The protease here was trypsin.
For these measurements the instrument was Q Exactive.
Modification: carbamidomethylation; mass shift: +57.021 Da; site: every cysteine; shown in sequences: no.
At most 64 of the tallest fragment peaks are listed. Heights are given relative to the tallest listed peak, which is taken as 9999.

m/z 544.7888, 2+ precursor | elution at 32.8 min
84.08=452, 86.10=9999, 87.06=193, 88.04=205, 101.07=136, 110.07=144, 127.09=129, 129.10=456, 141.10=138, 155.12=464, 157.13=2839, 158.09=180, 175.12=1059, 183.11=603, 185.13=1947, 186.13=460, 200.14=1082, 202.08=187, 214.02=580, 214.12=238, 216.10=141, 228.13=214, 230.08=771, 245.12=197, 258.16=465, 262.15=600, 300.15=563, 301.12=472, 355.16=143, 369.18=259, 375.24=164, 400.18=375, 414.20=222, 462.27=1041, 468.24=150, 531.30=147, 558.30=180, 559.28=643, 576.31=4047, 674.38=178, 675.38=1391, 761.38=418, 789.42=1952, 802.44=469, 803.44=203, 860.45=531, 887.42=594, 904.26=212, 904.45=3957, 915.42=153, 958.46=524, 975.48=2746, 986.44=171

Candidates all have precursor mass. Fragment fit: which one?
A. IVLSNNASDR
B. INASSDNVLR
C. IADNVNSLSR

IADNVNSLSR, candidate C.

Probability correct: 0.99
Ions assigned: imm L/I (86.10); imm N (87.06); imm D (88.04); a2 (157.13); y1-NH3 (158.09); y1 (175.12); b2 (185.13); int NV-CO (186.13); int NS (202.08); int NV (214.12); int DN (230.08); y2-NH3 (245.12); y2 (262.15); b3 (300.15); int ADN (301.12); y3 (375.24); int ADNV (400.18); b4 (414.20); y4 (462.27); y5-H2O (558.30); y5-NH3 (559.28); y5 (576.31); y6 (675.38); y7 (789.42); y8-NH3 (887.42); y8 (904.45); y9-NH3 (958.46); y9 (975.48)